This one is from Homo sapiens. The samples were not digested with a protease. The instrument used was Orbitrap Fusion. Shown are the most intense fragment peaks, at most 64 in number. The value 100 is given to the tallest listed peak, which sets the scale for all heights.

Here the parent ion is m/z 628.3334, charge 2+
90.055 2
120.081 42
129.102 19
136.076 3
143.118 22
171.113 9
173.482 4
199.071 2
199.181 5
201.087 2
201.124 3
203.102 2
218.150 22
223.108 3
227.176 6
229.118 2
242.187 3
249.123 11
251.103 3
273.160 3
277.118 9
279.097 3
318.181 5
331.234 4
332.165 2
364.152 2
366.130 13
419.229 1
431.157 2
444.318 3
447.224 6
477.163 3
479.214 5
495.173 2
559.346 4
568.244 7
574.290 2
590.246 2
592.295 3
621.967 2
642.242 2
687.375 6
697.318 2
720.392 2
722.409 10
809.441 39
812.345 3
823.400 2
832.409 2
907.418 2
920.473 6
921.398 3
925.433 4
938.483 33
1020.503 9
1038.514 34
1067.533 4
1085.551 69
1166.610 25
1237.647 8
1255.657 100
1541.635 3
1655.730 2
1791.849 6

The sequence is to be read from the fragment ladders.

Precursor: m/z 628.3334; charge: 2+; neutral mass: 1254.652 Da.

The y series is read from the C-terminus and starts from water plus a proton (19.018):
y1 90.055: +71.037 = A
y2 218.150: +128.095 = K
y3 331.234: +113.084 = L/I
y4 444.318: +113.084 = L/I
y5 559.346: +115.028 = D
y6 722.409: +163.063 = Y
y7 809.441: +87.032 = S
y8 938.483: +129.042 = E
y9 1085.551: +147.068 = F
MH+ - last y ion: 170.11 = a gap that fits A + V, or G + L/I (order open)

b-ion ladder, read starting at the N-terminus, from a single proton (1.007):
b2 171.113: +170.106 = a gap that fits A + V, or G + L/I (order open)
b3 318.181: +147.068 = F
b4 447.224: +129.043 = E
b6 697.318: +250.094 = a gap that fits C + F, or S + Y (order open)
b7 812.345: +115.027 = D
b8 925.433: +113.088 = L/I
b9 1038.514: +113.081 = L/I
b10 1166.610: +128.096 = K
Spacing between the final b ion and MH+ minus water: 71.04 = A

These steps get as far as <170.106>FESYDLLKA, leaving the gaps open. L = Leu or Ile.

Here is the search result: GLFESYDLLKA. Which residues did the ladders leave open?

170.106 = GL (calculated 170.106)
Total: 1254.650 Da calculated, 1254.652 Da from the precursor.

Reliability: 99%
Assigned peaks:
90.055 → y1
120.081 → imm(F)
136.076 → imm(Y)
143.118 → a2
171.113 → b2
199.181 → int. LL-28
201.124 → y2-17
218.150 → y2
223.108 → int. SY-28
227.176 → int. LL
229.118 → int. DL
242.187 → int. LK
249.123 → int. FE-28
251.103 → int. SY
277.118 → int. FE
279.097 → int. YD
318.181 → b3
331.234 → y3
364.152 → int. FES
366.130 → int. SYD
419.229 → a4
444.318 → y4
447.224 → b4
479.214 → int. SYDL
495.173 → int. ESYD
559.346 → y5
697.318 → b6
722.409 → y6
809.441 → y7
812.345 → b7
907.418 → b8-18
920.473 → y8-18
925.433 → b8
938.483 → y8
1020.503 → b9-18
1038.514 → b9
1067.533 → y9-18
1085.551 → y9
1166.610 → b10
1255.657 → precursor